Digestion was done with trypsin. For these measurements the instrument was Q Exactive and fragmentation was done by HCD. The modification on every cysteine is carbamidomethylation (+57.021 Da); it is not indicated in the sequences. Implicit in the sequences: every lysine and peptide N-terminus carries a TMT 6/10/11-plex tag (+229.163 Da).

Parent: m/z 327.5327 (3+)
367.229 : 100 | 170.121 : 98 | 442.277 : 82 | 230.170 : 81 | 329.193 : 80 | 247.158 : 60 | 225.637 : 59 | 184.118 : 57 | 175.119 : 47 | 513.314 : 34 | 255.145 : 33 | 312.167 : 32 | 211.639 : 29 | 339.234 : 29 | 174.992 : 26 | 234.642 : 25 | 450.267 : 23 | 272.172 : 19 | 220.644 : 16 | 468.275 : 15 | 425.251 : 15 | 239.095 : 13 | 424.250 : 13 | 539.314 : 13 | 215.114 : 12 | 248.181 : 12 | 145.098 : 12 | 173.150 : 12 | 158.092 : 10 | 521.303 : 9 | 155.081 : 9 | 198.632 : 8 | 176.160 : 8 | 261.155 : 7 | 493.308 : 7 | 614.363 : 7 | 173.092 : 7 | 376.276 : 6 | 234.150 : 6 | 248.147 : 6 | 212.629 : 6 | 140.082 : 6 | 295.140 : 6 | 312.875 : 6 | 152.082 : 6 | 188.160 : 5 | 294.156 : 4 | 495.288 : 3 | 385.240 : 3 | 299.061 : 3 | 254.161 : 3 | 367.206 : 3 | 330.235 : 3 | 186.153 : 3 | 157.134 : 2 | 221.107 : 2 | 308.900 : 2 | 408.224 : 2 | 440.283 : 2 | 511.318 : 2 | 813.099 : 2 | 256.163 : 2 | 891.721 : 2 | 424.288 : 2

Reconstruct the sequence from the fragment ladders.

Precursor: m/z 327.5327; charge: 3+; neutral mass: 979.576 Da.

y series read C-terminus first; origin at water plus a proton (19.018):
y1 175.119: +156.101 = R
y2 272.172: +97.053 = P
y3 329.193: +57.021 = G
y4 442.277: +113.084 = L/I
y5 513.314: +71.037 = A
y6 614.363: +101.049 = T
Difference between MH+ and the last y ion: 366.22 = H with the terminal +229.16

b ions read from the N-terminal end; the starting point is a proton (1.007):
b1 367.229: +366.222 = H with the terminal +229.16
b2 468.275: +101.046 = T
b3 539.314: +71.039 = A

We match the spectrum to HTALGPR, calculated mass 979.577 Da. Caveat: nothing in these steps tells L from I.

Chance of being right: 99%
Fragment matches:
175.12,y1
272.17,y2
329.19,y3
442.28,y4
513.31,y5
614.36,y6
367.23,b1
184.12,b1++
468.28,b2
234.64,b2++
539.31,b3
158.09,y1-NH3
254.16,y2-H2O
255.15,y2-NH3
312.17,y3-NH3
425.25,y4-NH3
450.27,b2-H2O
225.64,b2-H2O++
521.30,b3-H2O
261.16,b3-H2O++
339.23,a1
440.28,a2
511.32,a3
145.10,internal TA-CO
155.08,internal GP
173.09,internal TA
230.17,whole tag